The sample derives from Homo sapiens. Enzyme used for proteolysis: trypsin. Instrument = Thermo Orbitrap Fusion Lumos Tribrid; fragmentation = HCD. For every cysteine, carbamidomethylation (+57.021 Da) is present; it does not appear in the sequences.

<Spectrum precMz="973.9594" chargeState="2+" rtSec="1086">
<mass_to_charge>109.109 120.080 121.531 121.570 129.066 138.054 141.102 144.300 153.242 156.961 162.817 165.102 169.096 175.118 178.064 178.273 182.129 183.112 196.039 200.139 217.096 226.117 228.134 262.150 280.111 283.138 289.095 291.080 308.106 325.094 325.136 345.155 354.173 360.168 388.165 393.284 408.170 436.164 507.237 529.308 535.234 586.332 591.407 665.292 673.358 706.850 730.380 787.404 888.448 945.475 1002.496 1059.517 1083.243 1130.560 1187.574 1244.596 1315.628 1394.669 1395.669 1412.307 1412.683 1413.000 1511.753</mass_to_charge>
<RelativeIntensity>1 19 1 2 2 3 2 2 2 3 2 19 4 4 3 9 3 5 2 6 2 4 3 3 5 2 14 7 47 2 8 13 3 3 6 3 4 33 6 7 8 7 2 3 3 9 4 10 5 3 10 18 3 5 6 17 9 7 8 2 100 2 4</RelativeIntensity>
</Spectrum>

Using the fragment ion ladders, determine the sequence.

Neutral precursor mass: 1945.904 Da, from m/z 973.9594 at charge 2+.

y series | from C-terminus | start H2O + H+ (19.018):
y1 175.118: +156.100 = R
y2 262.150: +87.032 = S
y ion 529.308: +267.158 = a gap, not read here
y ion 586.332: +57.024 = G
y ion 673.358: +87.026 = S
y ion 730.380: +57.022 = G
y ion 787.404: +57.024 = G
y ion 888.448: +101.044 = T
y ion 945.475: +57.027 = G
y ion 1002.496: +57.021 = G
y ion 1059.517: +57.021 = G
y ion 1130.560: +71.043 = A
y ion 1187.574: +57.014 = G
y ion 1244.596: +57.022 = G
y ion 1315.628: +71.032 = A
y ion 1412.683: +97.055 = P
y ion 1511.753: +99.070 = V
Between the last y ion and the whole peptide (MH+): 435.16 = a gap, not read here

Take a proton (1.007) as the start and read the b series from the N-terminus:
b2 308.106: +307.099 = a gap consistent with C(+57.02) + F
b3 436.164: +128.058 = Q
b4 535.234: +99.070 = V

The steps fix <307.099>QVPAGGAGGGTGGSG<267.158>SR, where a mass stands for residues that they leave open.

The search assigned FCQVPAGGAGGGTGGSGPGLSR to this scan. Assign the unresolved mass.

307.099: FC[+57.0215], 307.099 by calculation
267.158: PGL, 267.158 by calculation
Its calculated mass is 1945.906 Da, and the precursor gives 1945.904.

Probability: 0.99
Fragment assignments: 175.118 = y1; 262.150 = y2; 529.308 = y5; 586.332 = y6; 673.358 = y7; 730.380 = y8; 787.404 = y9; 888.448 = y10; 945.475 = y11; 1002.496 = y12; 1059.517 = y13; 1130.560 = y14; 1187.574 = y15; 1244.596 = y16; 1315.628 = y17; 1412.683 = y18; 706.850 = y18++; 1511.753 = y19; 308.106 = b2; 436.164 = b3; 535.234 = b4; 1394.669 = y18-H2O; 1395.669 = y18-NH3; 280.111 = a2; 408.170 = a3; 507.237 = a4; 129.066 = internal AG; 141.102 = internal PA-CO; 169.096 = internal PA; 200.139 = internal QV-CO; 226.117 = internal PAG; 228.134 = internal QV; 283.138 = internal PAGG; 289.095 = internal CQ; 354.173 = internal PAGGA; 388.165 = internal CQV; 120.080 = imm(F)